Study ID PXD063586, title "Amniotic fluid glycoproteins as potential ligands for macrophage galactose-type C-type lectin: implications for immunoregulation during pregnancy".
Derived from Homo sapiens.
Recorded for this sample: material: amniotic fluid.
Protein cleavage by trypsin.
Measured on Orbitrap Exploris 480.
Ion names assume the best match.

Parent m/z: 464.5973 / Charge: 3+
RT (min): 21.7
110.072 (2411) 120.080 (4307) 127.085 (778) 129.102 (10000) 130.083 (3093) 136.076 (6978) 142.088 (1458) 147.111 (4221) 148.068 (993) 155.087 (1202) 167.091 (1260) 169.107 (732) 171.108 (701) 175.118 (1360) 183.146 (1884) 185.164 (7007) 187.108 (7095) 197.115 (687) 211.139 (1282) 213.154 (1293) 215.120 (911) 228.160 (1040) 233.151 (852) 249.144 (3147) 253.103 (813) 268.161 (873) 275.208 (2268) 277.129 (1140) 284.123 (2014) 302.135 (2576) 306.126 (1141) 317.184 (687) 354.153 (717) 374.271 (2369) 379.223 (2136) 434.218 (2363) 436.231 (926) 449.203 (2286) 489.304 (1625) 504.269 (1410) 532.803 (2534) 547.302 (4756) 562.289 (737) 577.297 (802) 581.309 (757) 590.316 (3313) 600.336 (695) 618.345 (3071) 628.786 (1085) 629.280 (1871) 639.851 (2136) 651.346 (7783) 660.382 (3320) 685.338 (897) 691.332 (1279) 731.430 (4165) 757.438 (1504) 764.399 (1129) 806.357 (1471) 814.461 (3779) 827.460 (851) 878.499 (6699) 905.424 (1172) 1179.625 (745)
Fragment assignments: 120.080 [imm(F)]; 129.102 [y1-H2O]; 147.111 [y1]; 185.164 [a2]; 275.208 [y2]; 449.203 [internal DK(+58.01)F]; 489.304 [y4]; 532.803 [y8^2]; 562.289 [internal DK(+58.01)FL]; 581.309 [y9-H2O^2]; 590.316 [y9^2]; 600.336 [y5-H2O]; 618.345 [y5]; 639.851 [y10^2]; 731.430 [y6]; 878.499 [y7]; 1179.625 [y9]
Peptide call: LVDK(+58.01)FLEDVKK (0.75)
Observed mass: 1390.770 Da